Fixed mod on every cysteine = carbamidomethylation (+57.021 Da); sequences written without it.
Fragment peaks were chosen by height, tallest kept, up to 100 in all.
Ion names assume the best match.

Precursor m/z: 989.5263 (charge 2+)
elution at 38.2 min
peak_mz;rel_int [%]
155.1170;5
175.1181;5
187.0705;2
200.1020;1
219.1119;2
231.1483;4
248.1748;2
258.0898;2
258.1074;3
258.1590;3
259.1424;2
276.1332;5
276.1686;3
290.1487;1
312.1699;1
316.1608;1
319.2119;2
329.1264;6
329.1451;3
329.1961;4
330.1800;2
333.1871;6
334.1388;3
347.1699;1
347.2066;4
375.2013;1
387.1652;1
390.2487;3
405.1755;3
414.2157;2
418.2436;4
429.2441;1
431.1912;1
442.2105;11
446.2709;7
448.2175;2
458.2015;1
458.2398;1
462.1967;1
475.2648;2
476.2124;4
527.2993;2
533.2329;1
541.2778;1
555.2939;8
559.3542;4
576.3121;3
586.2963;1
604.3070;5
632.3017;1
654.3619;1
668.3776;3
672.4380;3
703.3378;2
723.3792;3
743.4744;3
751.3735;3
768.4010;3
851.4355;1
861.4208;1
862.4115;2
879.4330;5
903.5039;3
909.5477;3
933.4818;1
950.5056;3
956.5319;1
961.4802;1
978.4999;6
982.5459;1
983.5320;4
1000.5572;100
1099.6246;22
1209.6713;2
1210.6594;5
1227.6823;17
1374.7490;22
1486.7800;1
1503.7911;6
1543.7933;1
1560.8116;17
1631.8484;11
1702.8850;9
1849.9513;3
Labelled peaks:
175.1181 y1
187.0705 GE internal
200.1020 AAG internal
219.1119 FA internal
248.1748 a2
258.0898 PC internal
258.1074 AGE internal
258.1590 b2-H2O
259.1424 b2-NH3
276.1332 FQ internal
276.1686 b2
290.1487 FAA internal
316.1608 y3-NH3
319.2119 a3
329.1264 PCA internal
329.1451 AAGE internal
329.1961 b3-H2O
330.1800 b3-NH3
333.1871 y3
334.1388 GEF internal
347.1699 FAAG internal
347.2066 b3
375.2013 FQV internal
387.1652 EFQ-H2O internal
390.2487 a4
405.1755 EFQ internal
418.2436 b4
429.2441 y4-NH3
442.2105 PCAL internal
446.2709 y4
458.2398 b5-NH3
462.1967 GEFQ internal
475.2648 b5
555.2939 PCALI internal
559.3542 y5
576.3121 a6
586.2963 b6-H2O
604.3070 b6
668.3776 PCALII internal
672.4380 y6
723.3792 a7
743.4744 y7
751.3735 b7
851.4355 a8
861.4208 b8-H2O
862.4115 b8-NH3
879.4330 b8
903.5039 y8
950.5056 a9
961.4802 b9-NH3
978.4999 b9
982.5459 y9-H2O
983.5320 y9-NH3
1000.5572 y9
1099.6246 y10
1209.6713 y11-H2O
1210.6594 y11-NH3
1227.6823 y11
1374.7490 y12
1503.7911 y13
1543.7933 y14-NH3
1560.8116 y14
1631.8484 y15
1702.8850 b16
1849.9513 y17
First choice: KFAAGEFQVPCALIIGTR
Confidence: very high
Modifications: only the fixed ones; Theoretical neutral mass: 1977.0506 Da; Precursor mass error: -6.3 ppm; Matched intensity: 91%; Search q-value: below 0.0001; Organism: Flavobacterium johnsoniae; Observed mass: 1977.038 Da

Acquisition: The sample material stems from Flavobacterium johnsoniae UW101. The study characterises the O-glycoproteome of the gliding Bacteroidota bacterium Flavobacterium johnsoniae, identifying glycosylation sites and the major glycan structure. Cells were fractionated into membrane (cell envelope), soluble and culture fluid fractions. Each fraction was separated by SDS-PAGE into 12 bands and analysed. Sample details: strain: UW101; material: soluble fraction; extract: SDS-PAGE gel bands, trypsin digest. The digest was prepared with trypsin. The instrument was Orbitrap Fusion Lumos.